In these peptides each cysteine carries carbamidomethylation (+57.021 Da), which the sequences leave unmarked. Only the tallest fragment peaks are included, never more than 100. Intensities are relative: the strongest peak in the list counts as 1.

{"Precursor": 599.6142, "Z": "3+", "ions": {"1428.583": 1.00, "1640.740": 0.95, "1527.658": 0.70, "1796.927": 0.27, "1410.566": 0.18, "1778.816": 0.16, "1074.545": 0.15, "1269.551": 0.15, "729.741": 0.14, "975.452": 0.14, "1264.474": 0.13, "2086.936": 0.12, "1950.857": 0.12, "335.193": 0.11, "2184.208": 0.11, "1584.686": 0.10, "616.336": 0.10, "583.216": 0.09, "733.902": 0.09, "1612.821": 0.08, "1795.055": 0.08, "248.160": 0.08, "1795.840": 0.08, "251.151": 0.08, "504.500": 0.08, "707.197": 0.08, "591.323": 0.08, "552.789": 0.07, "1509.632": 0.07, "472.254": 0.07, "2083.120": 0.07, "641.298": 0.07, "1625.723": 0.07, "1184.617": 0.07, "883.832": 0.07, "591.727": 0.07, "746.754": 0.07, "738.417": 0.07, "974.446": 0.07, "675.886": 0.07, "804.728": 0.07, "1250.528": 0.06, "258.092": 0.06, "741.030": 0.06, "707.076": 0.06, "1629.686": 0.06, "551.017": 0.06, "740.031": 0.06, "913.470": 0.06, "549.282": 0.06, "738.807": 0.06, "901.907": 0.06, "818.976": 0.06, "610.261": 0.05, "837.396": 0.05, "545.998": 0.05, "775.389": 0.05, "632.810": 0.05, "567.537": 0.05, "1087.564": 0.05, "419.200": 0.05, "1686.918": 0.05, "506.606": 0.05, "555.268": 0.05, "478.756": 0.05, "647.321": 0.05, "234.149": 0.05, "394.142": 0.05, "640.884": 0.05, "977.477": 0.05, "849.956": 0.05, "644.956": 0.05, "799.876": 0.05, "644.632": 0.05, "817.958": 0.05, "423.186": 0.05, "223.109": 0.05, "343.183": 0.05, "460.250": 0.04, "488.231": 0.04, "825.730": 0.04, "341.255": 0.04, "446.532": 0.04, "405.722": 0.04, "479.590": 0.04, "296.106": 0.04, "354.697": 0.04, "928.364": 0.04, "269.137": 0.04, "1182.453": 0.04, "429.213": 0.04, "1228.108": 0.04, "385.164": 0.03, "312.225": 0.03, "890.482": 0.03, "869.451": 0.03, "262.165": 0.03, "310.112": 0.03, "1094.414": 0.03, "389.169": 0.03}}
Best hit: GVLVCYMHNHNHSTK (firm)
Calculated monoisotopic mass: 1795.8246 Da
Bonds covered: 8 of 14
Protein match: Acyl-coenzyme A thioesterase 9, mitochondrial (Acot9, Q9R0X4)
Location: 123-137
Taxon: Mus musculus
Observed mass: 1795.821 Da
Cleavage: one end was not made by the enzyme
Identified fragments:
248.160,y2
335.193,y3
472.254,y4
837.396,y7
419.200,y7^2+
974.446,y8
1428.583,y11
1527.658,y12
1640.740,y13
1250.528,y10-H2O
1410.566,y11-H2O
1509.632,y12-H2O
312.225,internal-VLV
389.169,internal-HNH

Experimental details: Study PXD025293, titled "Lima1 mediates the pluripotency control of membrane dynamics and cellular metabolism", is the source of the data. Taxonomy: Mus musculus. The enzyme used for digestion was trypsin. Note that the instrument was timsTOF Pro. Processing: isotope clusters collapsed and converted to charge 1; other peaks left as measured.